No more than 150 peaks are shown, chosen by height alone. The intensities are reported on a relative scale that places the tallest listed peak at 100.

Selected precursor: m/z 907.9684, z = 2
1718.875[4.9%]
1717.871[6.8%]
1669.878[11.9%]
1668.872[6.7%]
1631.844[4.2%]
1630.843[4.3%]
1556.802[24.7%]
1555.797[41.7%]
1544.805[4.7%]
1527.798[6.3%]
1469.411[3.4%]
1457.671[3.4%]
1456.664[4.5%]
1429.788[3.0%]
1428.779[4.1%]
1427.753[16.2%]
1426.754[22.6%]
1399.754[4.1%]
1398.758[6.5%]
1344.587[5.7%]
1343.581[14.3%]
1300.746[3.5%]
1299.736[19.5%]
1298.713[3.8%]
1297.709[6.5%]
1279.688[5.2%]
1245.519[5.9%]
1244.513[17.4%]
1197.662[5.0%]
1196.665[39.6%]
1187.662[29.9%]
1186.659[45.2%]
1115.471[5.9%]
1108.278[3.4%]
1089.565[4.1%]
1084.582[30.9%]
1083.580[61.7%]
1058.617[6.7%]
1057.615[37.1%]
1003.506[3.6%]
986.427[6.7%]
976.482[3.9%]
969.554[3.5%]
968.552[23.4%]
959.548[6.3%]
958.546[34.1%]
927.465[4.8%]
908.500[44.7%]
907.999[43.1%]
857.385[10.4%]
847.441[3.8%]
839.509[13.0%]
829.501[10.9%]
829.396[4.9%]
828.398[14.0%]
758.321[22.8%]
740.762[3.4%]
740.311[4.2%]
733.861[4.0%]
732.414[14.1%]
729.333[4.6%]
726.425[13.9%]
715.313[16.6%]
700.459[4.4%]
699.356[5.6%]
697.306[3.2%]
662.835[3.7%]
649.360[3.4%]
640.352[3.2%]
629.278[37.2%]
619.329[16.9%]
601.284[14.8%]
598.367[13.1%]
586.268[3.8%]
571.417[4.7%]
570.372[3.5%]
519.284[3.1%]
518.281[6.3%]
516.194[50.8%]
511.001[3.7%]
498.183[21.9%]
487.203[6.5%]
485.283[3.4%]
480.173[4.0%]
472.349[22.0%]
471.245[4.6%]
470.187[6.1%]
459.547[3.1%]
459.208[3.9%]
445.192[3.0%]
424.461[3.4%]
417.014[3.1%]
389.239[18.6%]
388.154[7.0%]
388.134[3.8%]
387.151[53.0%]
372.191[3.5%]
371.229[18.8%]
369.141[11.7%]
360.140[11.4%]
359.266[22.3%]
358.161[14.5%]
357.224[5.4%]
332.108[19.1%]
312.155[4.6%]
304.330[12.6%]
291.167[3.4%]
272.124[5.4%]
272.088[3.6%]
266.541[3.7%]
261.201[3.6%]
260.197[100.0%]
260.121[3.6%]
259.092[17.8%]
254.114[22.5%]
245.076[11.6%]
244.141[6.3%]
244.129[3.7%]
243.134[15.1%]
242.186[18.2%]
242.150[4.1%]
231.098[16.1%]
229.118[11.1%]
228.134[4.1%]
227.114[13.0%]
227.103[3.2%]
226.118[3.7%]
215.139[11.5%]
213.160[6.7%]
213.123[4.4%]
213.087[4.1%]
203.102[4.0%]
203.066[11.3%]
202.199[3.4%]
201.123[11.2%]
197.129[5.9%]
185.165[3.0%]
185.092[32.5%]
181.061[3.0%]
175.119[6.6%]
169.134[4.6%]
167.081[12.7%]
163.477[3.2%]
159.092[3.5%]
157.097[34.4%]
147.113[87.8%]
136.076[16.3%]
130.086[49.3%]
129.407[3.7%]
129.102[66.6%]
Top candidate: PSSDEIEVEEEVLVLK
Confidence: 0.99
PTMs: none
Chemical formula: C79H131N17O31
Matched intensity: 59%
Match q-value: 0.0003
Specificity: one end was not made by the enzyme
Residues the ladder does not order: none
Fragment assignments: 147.113 [y1] | 260.197 [y2] | 359.266 [y3] | 472.349 [y4] | 571.417 [y5] | 700.459 [y6] | 829.501 [y7] | 958.546 [y8] | 1057.615 [y9] | 1186.659 [y10] | 1299.736 [y11] | 1428.779 [y12] | 1630.843 [y14] | 1717.871 [y15] | 185.092 [b2] | 272.124 [b3] | 387.151 [b4] | 516.194 [b5] | 629.278 [b6] | 758.321 [b7] | 857.385 [b8] | 986.427 [b9] | 1115.471 [b10] | 1244.513 [b11] | 1343.581 [b12] | 1456.664 [b13] | 129.102 [y1-H2O] | 130.086 [y1-NH3] | 242.186 [y2-H2O] | 167.081 [b2-H2O] | 254.114 [b3-H2O] | 369.141 [b4-H2O] | 498.183 [b5-H2O] | 740.311 [b7-H2O] | 157.097 [a2] | 244.129 [a3] | 601.284 [a6] | 829.396 [a8] | 185.165 [int VL-CO] | 201.123 [int EV-CO] | 203.066 [int SD] | 213.160 [int VL] | 215.139 [int EI-CO] | 229.118 [int EV] | 231.098 [int EE-CO] | 243.134 [int EI] | 245.076 [int DE] | 259.092 [int EE] | 332.108 [int SDE] | 358.161 [int DEI] | 388.134 [int EEE] | 445.192 [int SDEI] | 471.245 [int EIEV] | 487.203 [int DEIE] | 261.201 [y2 iso1] | 388.154 [b4 iso1] | 959.548 [y8 iso1] | 1058.617 [y9 iso1] | 1187.662 [y10 iso1] | 1245.519 [b11 iso1] | 1300.746 [y11 iso1] | 1344.587 [b12 iso1] | 1429.788 [y12 iso1] | 1457.671 [b13 iso1] | 1631.844 [y14 iso1] | 1718.875 [y15 iso1]

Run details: enzyme=trypsin. Recorded on Q Exactive.